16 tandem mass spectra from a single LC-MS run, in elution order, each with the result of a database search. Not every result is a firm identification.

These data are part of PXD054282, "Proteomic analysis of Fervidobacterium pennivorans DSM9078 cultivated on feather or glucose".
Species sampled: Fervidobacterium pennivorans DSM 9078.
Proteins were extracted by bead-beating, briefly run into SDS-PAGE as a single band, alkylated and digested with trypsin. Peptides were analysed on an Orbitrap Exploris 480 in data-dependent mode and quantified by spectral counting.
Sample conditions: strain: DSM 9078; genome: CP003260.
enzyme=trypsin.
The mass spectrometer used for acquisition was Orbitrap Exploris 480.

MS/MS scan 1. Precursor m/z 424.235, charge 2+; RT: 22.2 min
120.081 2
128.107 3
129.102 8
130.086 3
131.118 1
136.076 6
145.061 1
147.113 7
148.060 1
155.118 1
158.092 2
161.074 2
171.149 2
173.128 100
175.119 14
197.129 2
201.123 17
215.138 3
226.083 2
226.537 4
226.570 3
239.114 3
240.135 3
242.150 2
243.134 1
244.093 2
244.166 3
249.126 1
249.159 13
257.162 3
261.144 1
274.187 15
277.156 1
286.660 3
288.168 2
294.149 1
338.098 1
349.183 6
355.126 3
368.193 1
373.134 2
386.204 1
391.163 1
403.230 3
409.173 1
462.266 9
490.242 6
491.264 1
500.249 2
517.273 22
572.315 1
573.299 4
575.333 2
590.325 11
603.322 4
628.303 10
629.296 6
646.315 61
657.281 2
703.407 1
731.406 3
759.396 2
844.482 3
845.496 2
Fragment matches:
175.119	y1
349.183	y3
462.266	y4
590.325	y5
703.407	y6
145.061	b2
386.204	b4
158.092	y1-NH3
572.315	y5-H2O
573.299	y5-NH3
286.660	y5-H2O++
240.135	b3-H2O
368.193	b4-H2O
Top candidate: GSIQISSR (fairly confident)
Calculated monoisotopic mass: 846.4559 Da
Protein match: Uncharacterized protein (Ferpe_1618, H9UDT4)

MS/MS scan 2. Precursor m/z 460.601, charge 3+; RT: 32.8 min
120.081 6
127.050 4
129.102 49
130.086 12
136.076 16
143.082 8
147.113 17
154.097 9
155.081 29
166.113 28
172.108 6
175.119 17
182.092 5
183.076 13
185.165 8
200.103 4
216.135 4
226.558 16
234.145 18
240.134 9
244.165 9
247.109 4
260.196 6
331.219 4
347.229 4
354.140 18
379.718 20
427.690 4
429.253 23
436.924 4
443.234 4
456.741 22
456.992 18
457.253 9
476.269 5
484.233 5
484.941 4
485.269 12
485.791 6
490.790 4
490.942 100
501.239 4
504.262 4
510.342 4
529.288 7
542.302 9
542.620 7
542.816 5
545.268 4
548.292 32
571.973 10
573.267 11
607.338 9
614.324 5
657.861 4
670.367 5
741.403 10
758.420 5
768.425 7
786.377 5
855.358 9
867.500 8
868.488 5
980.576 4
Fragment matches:
147.113	y1
260.196	y2
510.342	y4
768.425	y6
867.500	y7
980.576	y8
490.790	y8++
436.924	y11+++
143.082	b2
741.403	b7
504.262	b9++
129.102	y1-H2O
130.086	y1-NH3
Top candidate: AAEKIVEEHILK (fairly confident)
Calculated monoisotopic mass: 1378.7820 Da
Protein match: NADH:ubiquinone oxidoreductase, NADH-binding (51 kD) subunit (Ferpe_1118, H9UCH6)

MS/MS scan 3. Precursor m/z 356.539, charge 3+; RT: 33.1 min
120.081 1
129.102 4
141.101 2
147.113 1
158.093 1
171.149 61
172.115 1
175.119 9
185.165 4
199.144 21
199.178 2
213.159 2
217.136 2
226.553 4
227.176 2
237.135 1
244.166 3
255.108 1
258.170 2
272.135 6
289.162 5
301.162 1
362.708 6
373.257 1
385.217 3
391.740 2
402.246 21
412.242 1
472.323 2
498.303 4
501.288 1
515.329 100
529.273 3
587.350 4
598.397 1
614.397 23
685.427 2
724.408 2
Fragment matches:
175.119	y1
373.257	y3
472.323	y4
587.350	y5
724.408	y6
362.708	y6++
412.242	y7++
158.093	y1-NH3
217.136	a2
Top candidate: MIVHDVVVR (fairly confident)
Calculated monoisotopic mass: 1066.5957 Da
Protein match: Actin-like ATPase involved in cell division (Ferpe_0455, H9UAQ1)

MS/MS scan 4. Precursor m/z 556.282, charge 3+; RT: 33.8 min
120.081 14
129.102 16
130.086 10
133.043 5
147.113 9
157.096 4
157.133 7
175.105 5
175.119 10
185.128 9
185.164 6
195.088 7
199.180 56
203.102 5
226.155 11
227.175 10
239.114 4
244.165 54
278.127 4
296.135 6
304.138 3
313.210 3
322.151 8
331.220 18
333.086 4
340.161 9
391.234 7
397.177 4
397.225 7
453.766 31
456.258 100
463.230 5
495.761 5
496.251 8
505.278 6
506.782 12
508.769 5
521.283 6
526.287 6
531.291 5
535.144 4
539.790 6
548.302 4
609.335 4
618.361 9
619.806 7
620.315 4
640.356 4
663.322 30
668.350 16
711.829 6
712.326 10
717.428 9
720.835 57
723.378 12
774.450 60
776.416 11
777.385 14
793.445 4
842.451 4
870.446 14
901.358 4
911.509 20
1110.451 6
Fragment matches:
175.119	y1
331.220	y2
793.445	y6
397.225	y6++
453.766	y7++
539.790	y9++
619.806	y10++
663.322	y11++
720.835	y12++
777.385	y13++
227.175	b2
313.210	y2-H2O
776.416	y6-NH3
711.829	y12-H2O++
712.326	y12-NH3++
199.180	a2
333.086	int(C[+57.0215]GD)
463.230	int(PLHD)
133.043	C(cam) immonium
Top candidate: LIDSC[+57.0215]GDIPLHDRR (confident)
Calculated monoisotopic mass: 1665.8257 Da
Protein match: AICAR transformylase/IMP cyclohydrolase PurH (Ferpe_1480, H9UDF6)

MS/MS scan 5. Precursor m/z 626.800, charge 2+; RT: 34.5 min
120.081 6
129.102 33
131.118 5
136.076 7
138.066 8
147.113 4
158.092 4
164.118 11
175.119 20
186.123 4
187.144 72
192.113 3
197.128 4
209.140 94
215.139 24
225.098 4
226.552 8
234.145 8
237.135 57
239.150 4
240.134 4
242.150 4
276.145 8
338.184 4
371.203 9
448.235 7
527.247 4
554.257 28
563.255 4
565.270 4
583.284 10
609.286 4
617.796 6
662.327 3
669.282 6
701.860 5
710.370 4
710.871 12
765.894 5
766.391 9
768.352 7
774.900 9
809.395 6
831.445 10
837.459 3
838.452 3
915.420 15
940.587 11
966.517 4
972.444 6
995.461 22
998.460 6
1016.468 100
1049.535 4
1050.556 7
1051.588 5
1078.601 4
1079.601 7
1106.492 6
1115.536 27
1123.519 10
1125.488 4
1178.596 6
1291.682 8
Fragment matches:
175.119	y1
554.257	y4
669.282	y5
768.352	y6
915.420	y7
1016.468	y8
1115.536	y9
237.135	b2
338.184	b3
158.092	y1-NH3
998.460	y8-H2O
209.140	a2
617.796	prec-H2O++
120.081	F immonium
136.076	Y immonium
Top candidate: HVTFVDYSER (confident)
Calculated monoisotopic mass: 1251.5884 Da
Protein match: SAM-dependent methyltransferase (Ferpe_0868, H9UBT9)

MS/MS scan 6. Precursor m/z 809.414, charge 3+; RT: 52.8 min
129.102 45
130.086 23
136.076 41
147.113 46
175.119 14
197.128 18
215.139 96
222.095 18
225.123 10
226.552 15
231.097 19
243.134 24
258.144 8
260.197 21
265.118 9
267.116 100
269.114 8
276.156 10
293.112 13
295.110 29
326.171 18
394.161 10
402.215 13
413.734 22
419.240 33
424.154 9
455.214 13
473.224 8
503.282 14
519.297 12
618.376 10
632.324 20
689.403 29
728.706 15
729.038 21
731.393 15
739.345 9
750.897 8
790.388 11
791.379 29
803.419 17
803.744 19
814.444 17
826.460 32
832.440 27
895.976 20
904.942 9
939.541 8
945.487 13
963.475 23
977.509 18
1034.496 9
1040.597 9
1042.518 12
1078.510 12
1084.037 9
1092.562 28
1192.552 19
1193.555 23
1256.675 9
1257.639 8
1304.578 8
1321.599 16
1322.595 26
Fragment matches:
147.113	y1
260.197	y2
519.297	y4
689.403	y6
826.460	y7
413.734	y7++
939.541	y8
1040.597	y9
1256.675	y11
814.444	y14++
895.976	y15++
977.509	y16++
1092.562	y18++
728.706	y18+++
243.134	b2
473.224	b4
904.942	b15++
1034.496	b17++
1084.037	b18++
129.102	y1-H2O
130.086	y1-NH3
225.123	b2-H2O
326.171	b3-H2O
455.214	b4-H2O
215.139	a2
803.419	prec-H2O+++
803.744	prec-NH3+++
231.097	int(TE)
265.118	int(EY-CO)
293.112	int(EY)
394.161	int(TEY)
136.076	Y immonium
729.038	y18+++ M+1
Top candidate: EITEYYKDKTDTLHAVC[+57.0215]VLK (confident)
Calculated monoisotopic mass: 2425.2199 Da
Protein match: Hypoxanthine phosphoribosyltransferase (Ferpe_2046, H9UF00)
Probably co-isolated: MYENDMTVENIEK, 2+, precursor 808.35. Ions: y2 276.156, b2 295.110, b3 424.154, y4 503.282, y5 632.324, y6 731.393, y7 832.440, y9 1078.510, y10 1192.552, y11 1321.599

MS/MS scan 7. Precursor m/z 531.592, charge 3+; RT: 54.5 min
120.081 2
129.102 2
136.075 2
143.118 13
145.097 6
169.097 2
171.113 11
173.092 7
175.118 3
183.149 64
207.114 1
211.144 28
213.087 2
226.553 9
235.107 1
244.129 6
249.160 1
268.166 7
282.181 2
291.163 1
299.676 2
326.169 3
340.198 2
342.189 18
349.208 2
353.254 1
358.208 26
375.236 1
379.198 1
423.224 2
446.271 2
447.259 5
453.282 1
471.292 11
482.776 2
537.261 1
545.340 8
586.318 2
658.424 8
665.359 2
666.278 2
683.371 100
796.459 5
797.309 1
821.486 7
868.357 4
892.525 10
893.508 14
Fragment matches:
175.118	y1
666.278	y5
797.309	y6
868.357	y7
207.114	b3++
796.459	b7
120.081	F immonium
Top candidate: HKFNVVAMFDNDR (fairly confident)
Calculated monoisotopic mass: 1591.7565 Da
Protein match: Redox-sensing transcriptional repressor Rex (rex, H9UBS4)

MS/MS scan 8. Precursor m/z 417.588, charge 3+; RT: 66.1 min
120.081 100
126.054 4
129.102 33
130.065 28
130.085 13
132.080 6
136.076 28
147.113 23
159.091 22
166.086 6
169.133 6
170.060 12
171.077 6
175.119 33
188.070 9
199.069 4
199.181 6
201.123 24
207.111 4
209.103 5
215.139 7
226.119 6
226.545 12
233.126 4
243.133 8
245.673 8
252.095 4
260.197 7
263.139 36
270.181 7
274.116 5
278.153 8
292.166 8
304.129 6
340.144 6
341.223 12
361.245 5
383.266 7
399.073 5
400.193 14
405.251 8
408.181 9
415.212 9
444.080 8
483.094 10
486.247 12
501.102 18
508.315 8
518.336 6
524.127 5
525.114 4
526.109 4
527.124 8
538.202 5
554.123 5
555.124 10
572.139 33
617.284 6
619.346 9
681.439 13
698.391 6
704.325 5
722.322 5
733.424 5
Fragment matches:
147.113	y1
260.197	y2
361.245	y3
508.315	y4
733.424	y6
292.166	b2
405.251	b3
518.336	b4
129.102	y1-H2O
130.085	y1-NH3
619.346	y5-NH3
120.081	F immonium
136.076	Y immonium
Top candidate: YKLIPQFTLK (confident)
Calculated monoisotopic mass: 1249.7434 Da
Protein match: Peroxiredoxin (Ferpe_0299, H9UA97)

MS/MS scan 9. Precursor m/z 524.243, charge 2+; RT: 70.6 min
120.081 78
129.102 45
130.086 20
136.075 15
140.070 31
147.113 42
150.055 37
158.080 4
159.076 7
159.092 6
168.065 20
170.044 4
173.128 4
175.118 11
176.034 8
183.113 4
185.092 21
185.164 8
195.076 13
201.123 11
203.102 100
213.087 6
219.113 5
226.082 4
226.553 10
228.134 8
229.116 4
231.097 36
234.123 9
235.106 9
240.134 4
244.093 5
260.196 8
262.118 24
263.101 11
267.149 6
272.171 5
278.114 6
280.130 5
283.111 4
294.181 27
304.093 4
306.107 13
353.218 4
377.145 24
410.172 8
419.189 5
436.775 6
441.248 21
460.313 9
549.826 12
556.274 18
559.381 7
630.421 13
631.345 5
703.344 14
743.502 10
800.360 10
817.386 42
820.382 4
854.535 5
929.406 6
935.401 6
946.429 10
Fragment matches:
147.113	y1
294.181	y2
441.248	y3
556.274	y4
703.344	y5
817.386	y6
946.429	y7
231.097	b2
129.102	y1-H2O
130.086	y1-NH3
800.360	y6-NH3
929.406	y7-NH3
213.087	b2-H2O
203.102	a2
226.082	int(EN-H2O)
234.123	int(NF-CO)
235.106	int(FD-CO)
244.093	int(EN)
262.118	int(NF)
263.101	int(FD)
377.145	int(NFD)
410.172	int(FDF)
120.081	F immonium
Top candidate: TENFDFFK (confident)
Calculated monoisotopic mass: 1046.4709 Da
Protein match: Lysine--tRNA ligase (lysS, H9UDF1)

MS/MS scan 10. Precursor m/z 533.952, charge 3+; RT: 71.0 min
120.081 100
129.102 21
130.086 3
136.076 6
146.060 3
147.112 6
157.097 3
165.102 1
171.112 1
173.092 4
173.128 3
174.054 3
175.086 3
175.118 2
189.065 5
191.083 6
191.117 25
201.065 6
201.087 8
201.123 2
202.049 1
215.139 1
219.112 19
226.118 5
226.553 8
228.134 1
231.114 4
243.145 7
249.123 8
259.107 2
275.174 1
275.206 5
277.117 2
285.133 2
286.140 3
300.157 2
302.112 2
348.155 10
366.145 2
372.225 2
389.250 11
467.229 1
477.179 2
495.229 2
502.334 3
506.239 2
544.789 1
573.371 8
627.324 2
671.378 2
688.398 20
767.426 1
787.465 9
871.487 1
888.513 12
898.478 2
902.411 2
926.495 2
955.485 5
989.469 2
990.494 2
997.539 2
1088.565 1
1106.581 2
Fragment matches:
147.112	y1
275.174	y2
506.239	y4
989.469	y9
157.097	b2
286.140	b3
130.086	y1-NH3
129.102	a2
Top candidate: GVELVIPTDAVC[+57.0215]AQK (fairly confident)
Calculated monoisotopic mass: 1598.8338 Da
Protein match: Phosphoglycerate kinase (pgk, H9UA74)

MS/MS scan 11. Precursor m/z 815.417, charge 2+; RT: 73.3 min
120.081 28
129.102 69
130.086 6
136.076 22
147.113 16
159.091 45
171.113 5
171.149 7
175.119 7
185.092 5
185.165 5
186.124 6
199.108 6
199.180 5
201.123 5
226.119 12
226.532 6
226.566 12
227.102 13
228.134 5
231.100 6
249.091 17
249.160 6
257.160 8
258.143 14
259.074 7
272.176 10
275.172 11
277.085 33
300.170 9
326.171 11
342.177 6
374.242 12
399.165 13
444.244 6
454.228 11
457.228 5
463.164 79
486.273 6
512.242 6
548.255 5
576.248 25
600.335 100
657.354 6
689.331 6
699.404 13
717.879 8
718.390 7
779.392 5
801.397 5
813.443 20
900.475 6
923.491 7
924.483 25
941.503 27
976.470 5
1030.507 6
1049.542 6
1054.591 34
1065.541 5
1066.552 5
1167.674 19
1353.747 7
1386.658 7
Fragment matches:
147.113	y1
275.172	y2
374.242	y3
600.335	y5
699.404	y6
813.443	y7
941.503	y8
1054.591	y9
1167.674	y10
1353.747	y11
277.085	b2
463.164	b3
576.248	b4
689.331	b5
1030.507	b8
129.102	y1-H2O
130.086	y1-NH3
257.160	y2-H2O
258.143	y2-NH3
923.491	y8-H2O
924.483	y8-NH3
259.074	b2-H2O
399.165	b3-CH4SO
249.091	a2
548.255	a4
199.108	int(PE-CO)
227.102	int(PE)
228.134	int(VQ)
272.176	int(WL-CO)
300.170	int(WL)
326.171	int(VPE)
342.177	int(QNV)
454.228	int(PEVQ)
159.091	W immonium
Top candidate: M[+15.9949]EWLIQNVPEVQK (confident)
Calculated monoisotopic mass: 1628.8232 Da
Protein match: ATP:glycerol 3-phosphotransferase (Ferpe_0208, H9UA16)

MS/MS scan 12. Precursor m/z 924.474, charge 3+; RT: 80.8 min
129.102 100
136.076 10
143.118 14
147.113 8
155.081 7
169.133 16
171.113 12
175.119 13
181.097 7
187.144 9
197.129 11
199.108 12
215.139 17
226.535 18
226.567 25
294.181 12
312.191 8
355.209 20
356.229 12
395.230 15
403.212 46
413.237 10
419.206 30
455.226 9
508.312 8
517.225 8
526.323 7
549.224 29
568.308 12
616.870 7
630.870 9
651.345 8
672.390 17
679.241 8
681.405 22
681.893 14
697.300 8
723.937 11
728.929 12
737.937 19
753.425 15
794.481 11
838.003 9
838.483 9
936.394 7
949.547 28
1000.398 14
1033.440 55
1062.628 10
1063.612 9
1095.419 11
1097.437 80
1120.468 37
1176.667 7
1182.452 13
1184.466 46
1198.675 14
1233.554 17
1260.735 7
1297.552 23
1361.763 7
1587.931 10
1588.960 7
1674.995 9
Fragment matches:
175.119	y1
419.206	y3
697.300	y5
1000.398	y8
1097.437	y9
549.224	y9++
1184.466	y10
1297.552	y11
171.113	b2
356.229	b4
568.308	b6
753.425	b8
949.547	b10
1260.735	b13
630.870	b13++
1361.763	b14
681.405	b14++
737.937	b15++
1587.931	b16
794.481	b16++
1674.995	b17
838.003	b17++
355.209	y3-CH4SO
936.394	y8-CH4SO
1033.440	y9-CH4SO
517.225	y9-CH4SO++
1120.468	y10-CH4SO
1233.554	y11-CH4SO
672.390	b14-H2O++
728.929	b15-H2O++
143.118	a2
155.081	int(GP)
169.133	int(PV-CO)
181.097	int(PT-H2O)
187.144	int(TL-CO)
197.129	int(PV)
199.108	int(PT)
215.139	int(TL)
294.181	int(PVP)
312.191	int(PTL)
395.230	int(PVPT)
413.237	int(PTLT)
508.312	int(PVPTL)
526.323	int(PTLTL)
679.241	int(PGMDYD)
136.076	Y immonium
Top candidate: GLKGPDGKPVPTLTLLSPGMDYDPM[+15.9949]R (fairly confident) / GLKGPDGKPVPTLTLLSPGM[+15.9949]DYDPMR (doubtful)
Same sequence; the site is what is uncertain.
Calculated monoisotopic mass: 2770.4034 Da
Protein match: ABC-type dipeptide transport system, periplasmic component (Ferpe_1462, H9UDD8)

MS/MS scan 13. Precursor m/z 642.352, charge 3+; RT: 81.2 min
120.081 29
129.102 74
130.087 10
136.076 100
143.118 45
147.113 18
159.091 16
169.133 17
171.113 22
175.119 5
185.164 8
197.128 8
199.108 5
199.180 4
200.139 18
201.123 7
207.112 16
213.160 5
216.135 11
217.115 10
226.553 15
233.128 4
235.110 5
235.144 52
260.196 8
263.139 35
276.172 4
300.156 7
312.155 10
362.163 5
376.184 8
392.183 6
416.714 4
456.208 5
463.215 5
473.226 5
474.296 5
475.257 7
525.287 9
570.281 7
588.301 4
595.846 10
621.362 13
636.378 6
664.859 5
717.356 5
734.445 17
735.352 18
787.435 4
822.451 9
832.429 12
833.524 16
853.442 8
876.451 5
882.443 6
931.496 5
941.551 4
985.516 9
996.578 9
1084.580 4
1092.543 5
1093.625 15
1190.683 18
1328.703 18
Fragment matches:
147.113	y1
260.196	y2
474.296	y4
621.362	y5
734.445	y6
833.524	y7
996.578	y8
1093.625	y9
1190.683	y10
595.846	y10++
263.139	b2
832.429	b7
416.714	b7++
1092.543	b9
129.102	y1-H2O
130.087	y1-NH3
717.356	b6-H2O
235.144	a2
185.164	int(VL-CO)
213.160	int(VL)
216.135	int(SK)
376.184	int(LFD)
475.257	int(VLFD)
120.081	F immonium
136.076	Y immonium
Top candidate: YVSKEQPPYVLFDVIK (confident)
Calculated monoisotopic mass: 1924.0346 Da
Protein match: Glycosidase (Ferpe_1425, H9UDA4)

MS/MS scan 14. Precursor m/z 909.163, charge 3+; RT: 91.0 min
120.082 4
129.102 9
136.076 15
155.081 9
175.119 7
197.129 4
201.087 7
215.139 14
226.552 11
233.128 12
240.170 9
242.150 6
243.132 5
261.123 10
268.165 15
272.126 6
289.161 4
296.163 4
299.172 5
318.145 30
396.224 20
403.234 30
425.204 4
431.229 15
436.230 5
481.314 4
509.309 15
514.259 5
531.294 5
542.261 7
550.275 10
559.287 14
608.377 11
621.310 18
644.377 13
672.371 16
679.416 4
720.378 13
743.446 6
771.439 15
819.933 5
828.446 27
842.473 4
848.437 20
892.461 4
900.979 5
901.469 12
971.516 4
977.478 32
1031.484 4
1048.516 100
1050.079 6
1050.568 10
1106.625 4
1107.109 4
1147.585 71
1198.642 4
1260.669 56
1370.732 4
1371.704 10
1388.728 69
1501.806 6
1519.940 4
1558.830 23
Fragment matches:
1519.940	y13
1050.079	y18++
1106.625	y19++
243.132	b2
514.259	b5
129.102	y1-H2O
296.163	b3-H2O
425.204	b4-H2O
215.139	a2
120.082	F immonium
136.076	Y immonium
Top candidate: EIAEAITYEADPADKVIYIVVFKK (tentative)

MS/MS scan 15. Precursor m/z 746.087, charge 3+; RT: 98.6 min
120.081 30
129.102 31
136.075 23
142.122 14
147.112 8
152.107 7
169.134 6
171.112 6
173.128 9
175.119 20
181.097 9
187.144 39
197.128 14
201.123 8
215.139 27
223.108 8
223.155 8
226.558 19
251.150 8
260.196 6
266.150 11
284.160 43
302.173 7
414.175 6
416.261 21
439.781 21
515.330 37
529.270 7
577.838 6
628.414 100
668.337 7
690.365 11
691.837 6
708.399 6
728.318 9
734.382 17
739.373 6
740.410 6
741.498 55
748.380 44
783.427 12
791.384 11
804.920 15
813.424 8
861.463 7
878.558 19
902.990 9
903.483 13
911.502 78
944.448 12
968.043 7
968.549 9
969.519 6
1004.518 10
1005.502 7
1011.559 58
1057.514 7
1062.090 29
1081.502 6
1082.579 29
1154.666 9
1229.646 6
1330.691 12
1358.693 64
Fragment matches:
175.119	y1
416.261	y4
515.330	y5
628.414	y6
741.498	y7
878.558	y8
439.781	y8++
1154.666	y10
577.838	y10++
911.502	y16++
968.043	y17++
1011.559	y18++
1062.090	y19++
215.139	b2
302.173	b3
1082.579	b10
1229.646	b11
1358.693	b12
748.380	b13++
804.920	b14++
861.463	b15++
902.990	y16-NH3++
197.128	b2-H2O
284.160	b3-H2O
708.399	b7-NH3
739.373	b13-H2O++
187.144	a2
1330.691	a12
740.410	prec-NH3+++
171.112	int(GL)
173.128	int(SL-CO)
201.123	int(SL)
223.155	int(HI-CO)
251.150	int(HI)
414.175	int(FEH)
668.337	int(PGRLED)
120.081	F immonium
968.549	y17++ M+1
Top candidate: LTSLPGRLEDFEHIIVGLAR (confident)
Calculated monoisotopic mass: 2235.2376 Da
Protein match: Orotidine 5'-phosphate decarboxylase (Ferpe_0841, H9UBR4)

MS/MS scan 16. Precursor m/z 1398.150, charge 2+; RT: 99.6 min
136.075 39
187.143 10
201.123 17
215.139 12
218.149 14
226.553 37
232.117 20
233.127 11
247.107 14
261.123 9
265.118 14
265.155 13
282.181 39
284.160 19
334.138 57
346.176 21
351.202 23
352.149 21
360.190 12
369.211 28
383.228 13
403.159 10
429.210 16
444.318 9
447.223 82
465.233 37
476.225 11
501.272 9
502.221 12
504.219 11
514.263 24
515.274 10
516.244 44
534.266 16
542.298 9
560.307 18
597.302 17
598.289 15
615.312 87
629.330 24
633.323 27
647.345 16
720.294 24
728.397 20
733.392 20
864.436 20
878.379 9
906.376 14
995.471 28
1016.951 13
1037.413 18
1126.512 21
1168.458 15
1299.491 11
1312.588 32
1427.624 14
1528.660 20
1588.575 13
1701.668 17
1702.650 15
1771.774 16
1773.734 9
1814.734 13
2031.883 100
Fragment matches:
218.149	y2
444.318	y4
733.392	y6
864.436	y7
995.471	y8
1126.512	y9
1312.588	y10
1427.624	y11
1528.660	y12
1771.774	y14
2031.883	y16
201.123	b2
465.233	b4
346.176	b3-H2O
447.223	b4-H2O
560.307	b5-H2O
647.345	b6-H2O
284.160	int(SVP)
334.138	int(SYT-H2O)
352.149	int(SYT)
360.190	int(VPY)
403.159	int(WTD)
516.244	int(C[+57.0215]ELI)
720.294	int(PYGWTD)
136.075	Y immonium
Top candidate: LSYTISVPYGWTDWMMMC[+57.0215]ELIAK (confident)
Calculated monoisotopic mass: 2794.2879 Da
Protein match: ABC-type dipeptide transport system, periplasmic component (Ferpe_0409, H9UAK6)